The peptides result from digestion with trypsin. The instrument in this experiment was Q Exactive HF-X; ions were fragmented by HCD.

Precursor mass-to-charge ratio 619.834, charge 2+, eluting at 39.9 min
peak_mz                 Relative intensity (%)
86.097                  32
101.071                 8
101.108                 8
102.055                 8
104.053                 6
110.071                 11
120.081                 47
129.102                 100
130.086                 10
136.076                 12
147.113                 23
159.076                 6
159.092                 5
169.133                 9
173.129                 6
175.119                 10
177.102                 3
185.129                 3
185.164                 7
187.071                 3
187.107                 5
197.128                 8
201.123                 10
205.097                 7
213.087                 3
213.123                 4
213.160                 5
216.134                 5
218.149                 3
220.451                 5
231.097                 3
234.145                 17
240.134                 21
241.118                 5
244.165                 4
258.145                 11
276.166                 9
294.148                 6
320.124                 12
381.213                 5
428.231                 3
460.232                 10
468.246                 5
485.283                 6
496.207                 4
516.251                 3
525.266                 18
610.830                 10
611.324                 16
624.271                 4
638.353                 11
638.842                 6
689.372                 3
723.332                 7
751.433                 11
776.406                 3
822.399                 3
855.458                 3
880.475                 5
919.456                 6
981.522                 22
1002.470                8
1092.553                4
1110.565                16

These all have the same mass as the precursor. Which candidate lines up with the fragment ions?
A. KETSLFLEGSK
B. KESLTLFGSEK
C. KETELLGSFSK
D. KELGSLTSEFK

Choice C, KETELLGSFSK.

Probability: 99%
Explained peaks:
129.102 → y(1)-H2O
120.081 → immonium F
86.097 → immonium L/I
147.113 → y(1)
981.522 → y(9)
240.134 → b(2)-H2O
525.266 → y(5)
234.145 → y(2)
611.324 → precursor-NH3++
1110.565 → y(10)
751.433 → y(7)
258.145 → b(2)
638.353 → y(6)
610.830 → precursor-H2O++
130.086 → y(1)-NH3
102.055 → immonium E
101.108 → a(1)
381.213 → y(3)
241.118 → b(2)-NH3
468.246 → y(4)
880.475 → y(8)
216.134 → y(2)-H2O
1092.553 → b(10)
231.097 → ET internal
213.087 → ET-H2O internal
Likely interfering peptide: FGDPVVQSDM[Oxidation]K/2 at m/z 619.79, with b(2) 205.097, y(2) 294.148, b(3) 320.124, y(4) 496.207, y(6) 723.332, y(7) 822.399, y(8) 919.456